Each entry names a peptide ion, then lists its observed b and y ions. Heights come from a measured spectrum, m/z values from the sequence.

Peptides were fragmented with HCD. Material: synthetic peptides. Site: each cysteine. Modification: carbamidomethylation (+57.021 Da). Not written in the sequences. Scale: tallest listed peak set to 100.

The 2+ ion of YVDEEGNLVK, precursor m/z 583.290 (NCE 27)
{147.11, 3} (y1); {246.18, 2} (y2); {263.14, 20} (b2); {359.27, 1} (y3);
{378.17, 5} (b3); {452.22, 1} (y8²⁺); {473.31, 1} (y4); {501.76, 2} (y9²⁺);
{507.21, 1} (b4); {530.33, 6} (y5); {636.25, 1} (b5); {659.37, 8} (y6);
{788.41, 9} (y7); {903.44, 100} (y8); {920.40, 1} (b8); {1002.51, 12} (y9)

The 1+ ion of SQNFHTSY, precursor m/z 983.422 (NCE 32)
{216.10, 90} (b2); {330.14, 73} (b3); {477.21, 35} (b4); {507.22, 100} (y4);
{614.27, 90} (b5); {654.29, 16} (y5); {715.32, 58} (b6); {768.33, 15} (y6);
{802.35, 35} (b7)

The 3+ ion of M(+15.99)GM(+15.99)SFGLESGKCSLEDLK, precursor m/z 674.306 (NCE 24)
{147.11, 14} (y1); {205.06, 20} (b2); {260.20, 51} (y2); {352.10, 24} (b3);
{375.22, 6} (y3); {432.71, 2} (y7²⁺); {439.13, 6} (b4); {496.76, 4} (y8²⁺);
{504.27, 3} (y4); {525.27, 5} (y9²⁺); {568.78, 29} (y10²⁺); {586.20, 5} (b5);
{617.35, 2} (y5); {633.31, 19} (y11²⁺); {643.22, 3} (b6); {659.27, 2} (b12²⁺);
{689.85, 8} (y12²⁺); {702.78, 3} (b13²⁺); {704.38, 7} (y6); {718.36, 67} (y13²⁺);
{756.31, 4} (b7); {791.89, 39} (y14²⁺); {823.85, 1} (b15²⁺); {835.41, 100} (y15²⁺);
{864.41, 13} (y7); {881.36, 27} (b16²⁺); {885.35, 6} (b8); {908.93, 33} (y16²⁺);
{937.44, 36} (y17²⁺); {992.51, 2} (y8); {1029.40, 1} (b10); {1049.53, 2} (y9);
{1136.56, 5} (y10); {1265.60, 2} (y11)

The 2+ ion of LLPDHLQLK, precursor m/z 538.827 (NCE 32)
{147.11, 6} (y1); {227.18, 11} (b2); {260.20, 3} (y2); {319.70, 5} (y5²⁺);
{377.22, 3} (y6²⁺); {388.26, 3} (y3); {425.74, 100} (y7²⁺); {482.28, 7} (y8²⁺);
{501.34, 5} (y4); {576.31, 1} (b5); {638.40, 13} (y5); {689.40, 1} (b6);
{753.43, 7} (y6); {817.46, 1} (b7); {850.48, 50} (y7); {930.54, 1} (b8);
{963.56, 1} (y8)

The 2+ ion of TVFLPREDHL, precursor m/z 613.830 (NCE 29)
{132.10, 2} (y1); {201.12, 67} (b2); {269.16, 9} (y2); {348.19, 45} (b3);
{383.70, 8} (y6²⁺); {384.19, 5} (y3); {440.24, 9} (y7²⁺); {461.28, 4} (b4);
{513.23, 1} (y4); {513.77, 62} (y8²⁺); {548.28, 19} (b9²⁺); {563.31, 11} (y9²⁺);
{669.33, 2} (y5); {714.43, 1} (b6); {766.38, 84} (y6); {843.47, 3} (b7);
{879.47, 29} (y7); {958.50, 18} (b8); {1026.54, 100} (y8); {1095.56, 5} (b9);
{1125.61, 1} (y9)

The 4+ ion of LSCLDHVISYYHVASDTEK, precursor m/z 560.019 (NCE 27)
{147.11, 5} (y1); {201.12, 22} (b2); {361.15, 1} (b3); {363.67, 2} (b6²⁺);
{377.20, 6} (y3); {413.20, 4} (b7²⁺); {443.72, 4} (y8²⁺); {474.24, 1} (b4);
{496.90, 3} (b12³⁺); {525.25, 2} (y9²⁺); {529.93, 1} (b13³⁺); {550.27, 4} (y14³⁺);
{579.26, 3} (y5); {588.61, 3} (y15³⁺); {606.78, 1} (y10²⁺); {620.96, 1} (b16³⁺);
{626.31, 8} (y16³⁺); {650.30, 20} (y11²⁺); {650.30, 20} (y6); {679.65, 55} (y17³⁺);
{706.84, 14} (y12²⁺); {708.66, 100} (y18³⁺); {726.32, 3} (b6); {744.85, 1} (b12²⁺);
{749.37, 9} (y7); {756.37, 3} (y13²⁺); {824.90, 2} (y14²⁺); {825.39, 3} (b7);
{882.42, 4} (y15²⁺); {886.43, 3} (y8)

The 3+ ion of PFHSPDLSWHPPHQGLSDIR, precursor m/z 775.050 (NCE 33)
{175.12, 13} (y1); {235.11, 6} (b4²⁺); {245.13, 2} (b2); {288.20, 100} (y2);
{382.19, 15} (b3); {463.25, 8} (y8²⁺); {469.22, 11} (b4); {511.77, 8} (y9²⁺);
{560.30, 49} (y10²⁺); {628.83, 5} (y11²⁺); {660.37, 8} (y6); {681.30, 2} (b6);
{765.38, 3} (y13²⁺); {788.43, 6} (y7); {821.93, 7} (y14²⁺); {832.39, 29} (b14²⁺);
{879.44, 5} (y15²⁺); {881.42, 2} (b8); {917.44, 6} (b16²⁺); {925.48, 6} (y8);
{927.97, 31} (y16²⁺); {971.48, 15} (y17²⁺); {1018.47, 2} (b18²⁺); {1022.54, 19} (y9);
{1040.01, 5} (y18²⁺); {1067.49, 5} (b9); {1119.59, 64} (y10); {1204.55, 8} (b10);
{1256.65, 7} (y11)